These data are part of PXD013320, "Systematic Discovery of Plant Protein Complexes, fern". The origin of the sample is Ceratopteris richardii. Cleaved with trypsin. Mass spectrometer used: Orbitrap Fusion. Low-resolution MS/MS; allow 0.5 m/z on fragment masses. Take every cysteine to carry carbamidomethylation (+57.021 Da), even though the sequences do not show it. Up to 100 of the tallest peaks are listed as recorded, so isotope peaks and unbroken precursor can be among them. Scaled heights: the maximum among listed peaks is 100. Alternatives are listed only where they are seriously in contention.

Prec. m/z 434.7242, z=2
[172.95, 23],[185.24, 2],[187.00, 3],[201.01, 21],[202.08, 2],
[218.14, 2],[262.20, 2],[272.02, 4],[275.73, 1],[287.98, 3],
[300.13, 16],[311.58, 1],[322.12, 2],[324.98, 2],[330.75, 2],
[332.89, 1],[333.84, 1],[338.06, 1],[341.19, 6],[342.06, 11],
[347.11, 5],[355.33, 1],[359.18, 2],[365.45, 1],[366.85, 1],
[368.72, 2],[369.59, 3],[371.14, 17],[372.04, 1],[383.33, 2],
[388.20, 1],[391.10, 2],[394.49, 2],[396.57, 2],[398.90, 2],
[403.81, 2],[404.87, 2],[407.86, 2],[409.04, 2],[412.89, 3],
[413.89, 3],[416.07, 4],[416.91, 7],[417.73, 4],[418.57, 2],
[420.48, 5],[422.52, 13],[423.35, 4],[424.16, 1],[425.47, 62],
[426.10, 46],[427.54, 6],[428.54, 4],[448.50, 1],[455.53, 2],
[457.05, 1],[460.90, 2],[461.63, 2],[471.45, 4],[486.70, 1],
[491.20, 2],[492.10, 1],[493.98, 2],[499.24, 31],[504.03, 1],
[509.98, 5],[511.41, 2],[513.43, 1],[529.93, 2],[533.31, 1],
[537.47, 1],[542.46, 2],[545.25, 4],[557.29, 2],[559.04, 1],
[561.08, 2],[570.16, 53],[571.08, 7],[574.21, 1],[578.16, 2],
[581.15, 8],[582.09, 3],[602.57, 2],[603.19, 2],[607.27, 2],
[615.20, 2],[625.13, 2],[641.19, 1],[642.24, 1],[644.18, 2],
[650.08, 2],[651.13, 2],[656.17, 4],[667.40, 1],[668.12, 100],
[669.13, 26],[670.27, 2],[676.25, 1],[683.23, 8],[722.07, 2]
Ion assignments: 347.11 = y3 +EAK; 581.15 = y5 +AY; 668.12 = y6 +S; 391.10 = y7 2+ +L; 201.01 = b2 +SL; 287.98 = b3 +S; 342.06 = b4-NH3; 172.95 = a2; 425.47 = prec-H2O 2+; 582.09 = y5 iso1; 669.13 = y6 iso1
Putative peptide: SLSAYEAK
Confidence in the match: secure
Competing matches: none
Molecular formula: C38H61N9O14 | Mass error: +0.1 ppm | Explained intensity: 42% | Bond coverage: 4 of 7 | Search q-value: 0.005 | Neutral mass: 867.434 Da | Order not shown by the fragments: A4-Y5, E6-K8